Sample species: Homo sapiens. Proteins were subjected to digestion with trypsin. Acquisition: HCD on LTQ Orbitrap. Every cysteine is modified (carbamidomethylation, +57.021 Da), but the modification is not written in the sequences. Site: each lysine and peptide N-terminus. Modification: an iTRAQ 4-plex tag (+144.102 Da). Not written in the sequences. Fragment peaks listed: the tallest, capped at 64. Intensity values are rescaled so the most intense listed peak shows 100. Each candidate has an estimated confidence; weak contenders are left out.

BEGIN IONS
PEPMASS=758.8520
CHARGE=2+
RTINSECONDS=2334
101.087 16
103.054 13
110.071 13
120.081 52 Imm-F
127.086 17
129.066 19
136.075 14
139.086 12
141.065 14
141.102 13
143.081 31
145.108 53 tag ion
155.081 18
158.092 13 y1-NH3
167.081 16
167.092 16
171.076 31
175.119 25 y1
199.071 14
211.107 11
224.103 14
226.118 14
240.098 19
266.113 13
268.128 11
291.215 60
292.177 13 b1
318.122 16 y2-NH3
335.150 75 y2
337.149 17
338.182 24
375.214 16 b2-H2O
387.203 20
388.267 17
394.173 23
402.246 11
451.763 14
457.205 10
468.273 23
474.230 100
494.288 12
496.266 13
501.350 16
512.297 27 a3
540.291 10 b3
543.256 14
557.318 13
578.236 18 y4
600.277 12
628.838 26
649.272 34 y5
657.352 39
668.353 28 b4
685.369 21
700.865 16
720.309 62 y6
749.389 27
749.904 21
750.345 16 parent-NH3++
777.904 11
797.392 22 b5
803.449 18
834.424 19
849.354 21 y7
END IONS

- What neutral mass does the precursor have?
  1515.689 Da, found by subtracting 1.00728 from the m/z and multiplying the difference by 2.

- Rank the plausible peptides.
  FTFQEAANECR (confidence 0.99)